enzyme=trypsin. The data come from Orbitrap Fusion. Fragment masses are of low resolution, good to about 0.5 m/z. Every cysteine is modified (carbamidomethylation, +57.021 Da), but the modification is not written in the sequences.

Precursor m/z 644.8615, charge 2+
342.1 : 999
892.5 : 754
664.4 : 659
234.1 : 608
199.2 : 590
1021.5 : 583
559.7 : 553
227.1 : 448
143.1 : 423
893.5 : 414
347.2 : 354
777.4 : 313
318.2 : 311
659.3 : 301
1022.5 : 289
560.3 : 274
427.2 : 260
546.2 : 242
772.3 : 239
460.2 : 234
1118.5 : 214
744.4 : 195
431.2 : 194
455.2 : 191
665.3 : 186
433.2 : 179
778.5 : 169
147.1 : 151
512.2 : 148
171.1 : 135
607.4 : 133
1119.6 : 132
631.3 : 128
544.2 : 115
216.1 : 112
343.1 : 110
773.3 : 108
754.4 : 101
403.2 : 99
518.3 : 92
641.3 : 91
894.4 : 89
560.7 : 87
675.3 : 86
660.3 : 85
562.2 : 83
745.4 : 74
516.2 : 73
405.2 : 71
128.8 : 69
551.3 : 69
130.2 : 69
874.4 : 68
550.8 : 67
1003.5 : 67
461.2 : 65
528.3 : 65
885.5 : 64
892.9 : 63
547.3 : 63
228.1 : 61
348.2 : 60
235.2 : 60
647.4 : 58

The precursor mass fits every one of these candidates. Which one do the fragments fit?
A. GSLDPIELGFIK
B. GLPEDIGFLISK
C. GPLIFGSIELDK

B, peptide GLPEDIGFLISK. Number of matched b and y ions: 2 for A, 13 for B and 4 for C.

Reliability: 99%
What each peak is:
147.1	y1
234.1	y2
347.2	y3
460.2	y4
607.4	y5
664.4	y6
777.4	y7
892.5	y8
1021.5	y9
1118.5	y10
559.7	y10++
171.1	b2
512.2	b5
216.1	y2-H2O
647.4	y6-NH3
874.4	y8-H2O
1003.5	y9-H2O
550.8	y10-H2O++
143.1	a2
461.2	y4 M+1
665.3	y6 M+1
778.5	y7 M+1
1022.5	y9 M+1
1119.6	y10 M+1